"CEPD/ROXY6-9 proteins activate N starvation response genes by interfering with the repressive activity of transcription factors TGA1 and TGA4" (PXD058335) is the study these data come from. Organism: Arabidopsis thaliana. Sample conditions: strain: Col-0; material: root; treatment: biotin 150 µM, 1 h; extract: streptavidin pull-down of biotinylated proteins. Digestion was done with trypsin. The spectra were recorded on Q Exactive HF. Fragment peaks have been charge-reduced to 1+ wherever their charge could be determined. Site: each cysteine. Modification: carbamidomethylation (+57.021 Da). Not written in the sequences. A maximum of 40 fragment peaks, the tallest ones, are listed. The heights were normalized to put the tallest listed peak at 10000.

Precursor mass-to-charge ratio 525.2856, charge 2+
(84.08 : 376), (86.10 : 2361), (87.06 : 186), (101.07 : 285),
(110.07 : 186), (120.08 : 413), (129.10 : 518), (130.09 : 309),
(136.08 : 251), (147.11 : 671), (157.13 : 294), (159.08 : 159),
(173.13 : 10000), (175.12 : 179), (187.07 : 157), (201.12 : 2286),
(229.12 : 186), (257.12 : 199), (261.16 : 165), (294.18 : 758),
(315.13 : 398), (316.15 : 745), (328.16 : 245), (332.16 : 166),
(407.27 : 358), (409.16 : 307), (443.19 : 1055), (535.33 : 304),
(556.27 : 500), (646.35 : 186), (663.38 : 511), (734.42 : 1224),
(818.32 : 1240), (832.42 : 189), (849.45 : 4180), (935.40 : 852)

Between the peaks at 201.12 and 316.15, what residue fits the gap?
The distance between the peaks is 115.03, which fits the residue mass of aspartate (D), 115.03.

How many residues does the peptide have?
It has 9 residues.

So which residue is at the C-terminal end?
Lysine, K.

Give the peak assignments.
147.11 -> y1+ +K, 294.18 -> y2+ +F, 407.27 -> y3+ +I, 535.33 -> y4+ +Q, 663.38 -> y5+ +Q, 734.42 -> y6+ +A, 849.45 -> y7+ +D, 201.12 -> b2+ +SL, 316.15 -> b3+ +D, 129.10 -> y1-H2O+, 130.09 -> y1-NH3+, 646.35 -> y5-NH3+, 832.42 -> y7-NH3+, 173.13 -> a2+, 159.08 -> internal DA-CO, 187.07 -> internal DA, 229.12 -> internal LD, 257.12 -> internal QQ, 261.16 -> internal IF, 315.13 -> internal DAQ, 328.16 -> internal AQQ, 443.19 -> internal DAQQ, 84.08 -> Imm-K-NH3, 86.10 -> Imm-L/I, 101.07 -> Imm-Q, 120.08 -> Imm-F

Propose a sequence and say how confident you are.
SLDAQQIFK (very strong)

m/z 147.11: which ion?
The peak at m/z 147.11 is y1+: the last residue (K), charge 1+.

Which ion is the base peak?
m/z 173.13: a2+, the first 2 residues (SL), charge 1+, minus CO.

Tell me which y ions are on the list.
y1, y2, y3, y4, y5, y6 and y7.

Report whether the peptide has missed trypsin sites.
There are none.